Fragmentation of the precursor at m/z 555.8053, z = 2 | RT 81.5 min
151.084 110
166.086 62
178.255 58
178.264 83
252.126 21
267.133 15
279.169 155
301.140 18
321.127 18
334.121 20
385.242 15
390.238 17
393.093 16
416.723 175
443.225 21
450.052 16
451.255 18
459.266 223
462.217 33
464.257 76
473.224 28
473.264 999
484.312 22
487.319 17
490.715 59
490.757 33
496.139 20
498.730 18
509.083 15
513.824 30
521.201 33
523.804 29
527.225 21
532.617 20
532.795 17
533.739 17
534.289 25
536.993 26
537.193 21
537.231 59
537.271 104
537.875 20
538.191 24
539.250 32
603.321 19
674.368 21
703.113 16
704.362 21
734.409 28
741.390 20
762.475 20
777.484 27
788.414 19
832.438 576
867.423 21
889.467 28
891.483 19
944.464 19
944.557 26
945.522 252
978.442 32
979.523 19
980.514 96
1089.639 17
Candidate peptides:
#1 M[Oxidation]WKVSALLF (prob. 0.95)
PTMs: oxidation on M1; Mass error: +1.5 ppm; Intensity explained: 58%; Bonds covered: 4 of 8; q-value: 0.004; Organism: Homo sapiens; Stretches of unproven order: M1-W2, V4-L7
Peak identities:
* 166.086 = y1
* 279.169 = y2
* 334.121 = b2
* 385.242 = internal-SALL
* 416.723 = b7++
* 462.217 = b3
* 464.257 = b8-H2O++
* 473.264 = b8++
* 523.804 = prec-CH4SO++
* 777.484 = y7
* 832.438 = b7
* 945.522 = b8
Apparently also in the isolation window: TYLPQTYII, charge 2, m/z 556.30; its peaks: b6 704.362, y6 734.409, b7 867.423, b8 980.514

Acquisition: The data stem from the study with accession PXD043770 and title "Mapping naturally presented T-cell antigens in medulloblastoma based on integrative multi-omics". Source organism: Homo sapiens. Experimental condition: material: brain tumor tissue; clinical group: medulloblastoma; extract: HLA class I immunoprecipitation (W6/32). The workflow contained no protease digestion step. Spectra were recorded on Orbitrap Fusion Lumos using CID fragmentation.